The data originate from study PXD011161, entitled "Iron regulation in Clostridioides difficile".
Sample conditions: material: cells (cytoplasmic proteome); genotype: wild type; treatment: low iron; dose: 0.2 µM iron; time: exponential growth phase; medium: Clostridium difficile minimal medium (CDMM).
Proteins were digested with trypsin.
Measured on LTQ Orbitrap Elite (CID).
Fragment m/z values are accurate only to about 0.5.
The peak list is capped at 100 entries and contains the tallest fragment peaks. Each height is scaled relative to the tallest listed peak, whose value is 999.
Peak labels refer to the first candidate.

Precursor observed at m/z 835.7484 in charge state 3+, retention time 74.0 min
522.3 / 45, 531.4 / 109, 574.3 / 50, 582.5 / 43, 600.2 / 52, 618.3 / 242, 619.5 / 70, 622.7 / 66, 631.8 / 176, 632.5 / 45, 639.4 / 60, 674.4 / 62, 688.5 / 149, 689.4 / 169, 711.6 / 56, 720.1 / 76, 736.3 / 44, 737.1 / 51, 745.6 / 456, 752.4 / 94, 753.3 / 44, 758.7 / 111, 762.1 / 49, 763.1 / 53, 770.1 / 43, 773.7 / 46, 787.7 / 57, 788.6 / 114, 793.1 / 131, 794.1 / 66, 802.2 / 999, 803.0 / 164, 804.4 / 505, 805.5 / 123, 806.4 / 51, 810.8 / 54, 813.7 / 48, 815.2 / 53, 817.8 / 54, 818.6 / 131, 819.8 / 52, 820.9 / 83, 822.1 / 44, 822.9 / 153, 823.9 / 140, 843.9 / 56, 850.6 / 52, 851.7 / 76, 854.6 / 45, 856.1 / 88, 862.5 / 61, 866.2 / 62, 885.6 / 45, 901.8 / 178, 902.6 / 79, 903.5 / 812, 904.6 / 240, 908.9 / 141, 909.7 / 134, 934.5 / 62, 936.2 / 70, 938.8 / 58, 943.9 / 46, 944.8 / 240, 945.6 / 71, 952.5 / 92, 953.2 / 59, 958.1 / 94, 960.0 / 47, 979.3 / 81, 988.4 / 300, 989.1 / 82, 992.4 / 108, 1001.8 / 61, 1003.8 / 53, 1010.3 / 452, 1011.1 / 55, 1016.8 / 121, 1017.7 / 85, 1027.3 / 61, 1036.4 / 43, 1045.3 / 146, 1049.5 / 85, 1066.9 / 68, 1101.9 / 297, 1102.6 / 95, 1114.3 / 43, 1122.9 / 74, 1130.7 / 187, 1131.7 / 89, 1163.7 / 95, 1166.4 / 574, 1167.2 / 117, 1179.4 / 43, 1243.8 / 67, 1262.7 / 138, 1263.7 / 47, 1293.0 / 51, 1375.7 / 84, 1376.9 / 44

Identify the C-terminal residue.
R, arginine.

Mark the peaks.
b4 (522.3) | y4 (531.4) | y5 (618.3) | y5+i (619.5) | b11^2 (631.8) | b12^2 (688.5) | y6 (689.4) | b13^2 (745.6) | b6 (752.4) | b6+i (753.3) | b14-H2O^2 (793.1) | b14^2 (802.2) | y7 (804.4) | y7+i (805.5) | y15^2 (813.7) | b7-H2O (862.5) | y8 (903.5) | y8+i (904.6) | b16^2 (908.9) | b17^2 (944.8) | b18^2 (988.4) | b19^2 (1045.3) | b20^2 (1101.9) | y10 (1130.7) | y10+i (1131.7) | b10 (1163.7) | b21^2 (1166.4) | y11 (1243.8) | b11 (1262.7) | b11+i (1263.7) | b12 (1375.7)

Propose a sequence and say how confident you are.
NFM[Oxidation]LDDKPDAVINIVDASNIER, 99%